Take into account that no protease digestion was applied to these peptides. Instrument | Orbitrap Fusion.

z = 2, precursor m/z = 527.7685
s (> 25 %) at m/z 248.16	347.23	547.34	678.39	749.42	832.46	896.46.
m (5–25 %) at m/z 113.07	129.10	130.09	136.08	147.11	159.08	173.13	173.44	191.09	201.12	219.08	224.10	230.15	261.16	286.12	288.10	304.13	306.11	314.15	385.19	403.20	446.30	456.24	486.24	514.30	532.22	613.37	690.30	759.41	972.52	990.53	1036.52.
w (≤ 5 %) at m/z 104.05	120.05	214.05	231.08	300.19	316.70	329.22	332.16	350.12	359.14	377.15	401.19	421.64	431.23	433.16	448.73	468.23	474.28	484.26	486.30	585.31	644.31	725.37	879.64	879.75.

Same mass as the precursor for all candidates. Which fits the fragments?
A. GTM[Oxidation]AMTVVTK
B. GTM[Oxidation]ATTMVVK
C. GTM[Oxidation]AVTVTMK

Option: A; peptide: GTM[Oxidation]AMTVVTK.

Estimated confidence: almost certain
Annotation:
104.05 Imm-M
129.10 y1-H2O
130.09 y1-NH3
147.11 y1
159.08 b2
173.13 internal TV-CO
191.09 internal M[Oxidation]A-CO
201.12 internal TV
219.08 internal M[Oxidation]A
230.15 y2-H2O
248.16 y2
286.12 internal AMT-H2O
288.10 b3-H2O
300.19 internal TVV
304.13 internal AMT
306.11 b3
314.15 internal MTV-H2O
329.22 y3-H2O
332.16 internal MTV
347.23 y3
350.12 internal M[Oxidation]AM
359.14 b4-H2O
377.15 b4
403.20 internal AMTV
431.23 internal MTVV
446.30 y4
448.73 y8^2+
547.34 y5
644.31 b7-CH4SO
678.39 y6
690.30 b7-H2O
749.42 y7
832.46 y8-CH4SO
896.46 y8